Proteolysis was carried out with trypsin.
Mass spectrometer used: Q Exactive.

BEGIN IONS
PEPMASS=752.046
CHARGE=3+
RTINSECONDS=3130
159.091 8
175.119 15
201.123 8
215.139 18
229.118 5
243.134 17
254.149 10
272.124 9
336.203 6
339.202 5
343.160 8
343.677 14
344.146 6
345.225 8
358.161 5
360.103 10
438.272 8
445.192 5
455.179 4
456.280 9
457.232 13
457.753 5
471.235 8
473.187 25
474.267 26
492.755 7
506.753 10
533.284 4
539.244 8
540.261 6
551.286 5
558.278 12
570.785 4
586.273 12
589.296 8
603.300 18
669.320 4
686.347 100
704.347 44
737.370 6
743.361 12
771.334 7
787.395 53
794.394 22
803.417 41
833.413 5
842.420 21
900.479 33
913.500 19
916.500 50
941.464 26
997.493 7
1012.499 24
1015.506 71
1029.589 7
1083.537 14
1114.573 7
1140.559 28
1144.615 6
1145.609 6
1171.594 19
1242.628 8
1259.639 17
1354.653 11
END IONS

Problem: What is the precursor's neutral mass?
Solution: Multiplying (m/z − 1.00728) by 3 gives a neutral mass of 2253.116 Da.

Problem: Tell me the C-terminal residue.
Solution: R (arginine).

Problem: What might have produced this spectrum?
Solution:
  VVHGGTWGFAAGVDLTPDEAVR - very strong

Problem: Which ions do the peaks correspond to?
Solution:
159.091	imm W
175.119	y(1)
201.123	DL-CO internal
215.139	LT internal
229.118	DL internal
272.124	GVD internal
336.203	b(3)
343.160	AGVD internal
343.677	y(6)²⁺
345.225	y(3)
471.235	b(9)²⁺
474.267	y(4)
506.753	b(10)²⁺
533.284	b(6)-H2O
570.785	b(12)²⁺
589.296	y(5)
669.320	y(6)-NH3
686.347	y(6)
737.370	b(7)
787.395	y(7)
794.394	b(8)
900.479	y(8)
941.464	b(9)
997.493	y(9)-H2O
1012.499	b(10)
1015.506	y(9)
1083.537	b(11)
1114.573	y(10)
1140.559	b(12)
1171.594	y(11)
1242.628	y(12)
1354.653	b(14)